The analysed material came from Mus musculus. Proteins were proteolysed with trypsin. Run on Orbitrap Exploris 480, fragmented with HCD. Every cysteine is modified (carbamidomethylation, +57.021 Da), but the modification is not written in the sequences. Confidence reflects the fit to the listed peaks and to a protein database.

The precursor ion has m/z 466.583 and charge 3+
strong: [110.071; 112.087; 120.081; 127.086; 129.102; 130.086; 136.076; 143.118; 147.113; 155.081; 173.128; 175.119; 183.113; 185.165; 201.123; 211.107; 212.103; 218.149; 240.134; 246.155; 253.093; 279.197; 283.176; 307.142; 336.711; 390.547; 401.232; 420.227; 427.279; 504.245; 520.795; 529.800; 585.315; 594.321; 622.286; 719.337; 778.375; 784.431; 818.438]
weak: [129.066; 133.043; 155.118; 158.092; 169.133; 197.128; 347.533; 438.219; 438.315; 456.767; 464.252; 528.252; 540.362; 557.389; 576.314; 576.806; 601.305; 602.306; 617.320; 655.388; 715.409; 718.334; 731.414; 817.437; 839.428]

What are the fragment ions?
175.119,y1 +R
557.389,y4 +LLR
279.197,y4++
336.711,y5++ +D
401.232,y6++ +E
529.800,y8++ +EK
594.321,y9++ +E
211.107,b2 +[Gln->pyro-Glu]-QV
158.092,y1-NH3
427.279,y3-NH3
540.362,y4-NH3
655.388,y5-NH3
784.431,y6-NH3
456.767,y7-NH3++
520.795,y8-H2O++
585.315,y9-H2O++
183.113,a2
112.087,imm R-NH3

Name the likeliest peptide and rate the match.
[Gln->pyro-Glu]-QVEEKEDLLRR (0.99)

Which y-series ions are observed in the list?
y1, y4, y5, y6, y8 and y9.

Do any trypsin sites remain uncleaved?
Cleavage did not occur after K5 and R10; the total is 2.

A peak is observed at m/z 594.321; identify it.
The annotation at m/z 594.321 is y9++, which stands for the last 9 residues (EEKEDLLRR), charge 2+.

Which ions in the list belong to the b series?
b2.